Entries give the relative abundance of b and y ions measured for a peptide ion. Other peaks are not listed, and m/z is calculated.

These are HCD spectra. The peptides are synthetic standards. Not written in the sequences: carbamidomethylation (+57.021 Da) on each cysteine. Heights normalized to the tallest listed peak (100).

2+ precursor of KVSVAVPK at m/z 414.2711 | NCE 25
147.113 2 y(1)
228.171 3 b(2)
244.166 32 y(2)
343.234 1 y(3)
414.271 100 y(4)
485.308 2 b(5)
513.340 1 y(5)
584.377 13 b(6)
600.372 25 y(6)
699.440 14 y(7)

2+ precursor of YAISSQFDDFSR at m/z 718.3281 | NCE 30
175.119 3 y(1)
235.108 67 b(2)
262.151 4 y(2)
348.192 8 b(3)
409.219 13 y(3)
435.224 5 b(4)
501.220 2 y(8)²⁺
524.246 12 y(4)
544.736 2 y(9)²⁺
601.278 4 y(10)²⁺
639.273 14 y(5)
786.342 34 y(6)
914.400 17 y(7)
1001.432 43 y(8)
1088.464 100 y(9)
1201.548 23 y(10)
1272.585 5 y(11)

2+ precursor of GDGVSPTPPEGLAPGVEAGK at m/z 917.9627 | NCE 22
147.113 2 y(1)
204.134 5 y(2)
230.077 6 b(3)
275.171 6 y(3)
329.146 11 b(4)
404.214 12 y(4)
416.178 24 b(5)
513.230 3 b(6)
560.304 1 y(6)
611.327 51 y(13)²⁺
614.278 43 b(7)
657.357 56 y(7)
661.851 3 y(14)²⁺
710.378 72 y(15)²⁺
711.331 2 b(8)
728.394 14 y(8)
753.894 76 y(16)²⁺
803.428 4 y(17)²⁺
831.938 11 y(18)²⁺
841.478 2 y(9)
898.499 9 y(10)
937.426 4 b(10)
1027.542 1 y(11)
1107.532 9 b(12)
1124.595 8 y(12)
1178.569 33 b(13)
1221.647 100 y(13)
1322.695 5 y(14)
1419.748 44 y(15)
1431.711 6 b(16)
1506.780 15 y(16)
1560.754 4 b(17)
1631.791 3 b(18)
1688.813 1 b(19)

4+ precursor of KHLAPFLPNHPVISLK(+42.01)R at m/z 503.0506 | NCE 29
175.119 4 y(1)
266.161 4 b(2)
274.171 5 b(5)²⁺
345.224 4 y(2)
347.705 11 b(6)²⁺
379.245 5 b(3)
401.572 7 y(10)³⁺
404.247 13 b(7)²⁺
427.777 7 y(7)²⁺
450.282 10 b(4)
458.309 2 y(3)
496.306 19 y(8)²⁺
520.640 5 y(13)³⁺
545.341 13 y(4)
547.335 1 b(5)
553.327 8 y(9)²⁺
601.854 100 y(10)²⁺
658.396 28 y(11)²⁺
676.385 4 b(12)²⁺
694.404 42 b(6)
731.930 6 y(12)²⁺
732.927 2 b(13)²⁺
757.493 5 y(6)
780.456 4 y(13)²⁺
807.488 6 b(7)
854.546 62 y(7)
991.605 7 y(8)

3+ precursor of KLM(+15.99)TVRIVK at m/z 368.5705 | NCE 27
147.113 30 y(1)
242.186 2 b(2)
246.181 6 y(2)
307.721 2 y(5)²⁺
358.245 7 y(6)²⁺
359.265 3 y(3)
373.223 23 b(6)²⁺
429.765 17 b(7)²⁺
431.763 38 y(7)²⁺
479.299 37 b(8)²⁺
488.305 100 y(8)²⁺
490.269 2 b(4)
515.366 5 y(4)
589.338 1 b(5)
614.435 6 y(5)
715.482 29 y(6)
745.439 2 b(6)
858.523 3 b(7)
862.518 5 y(7)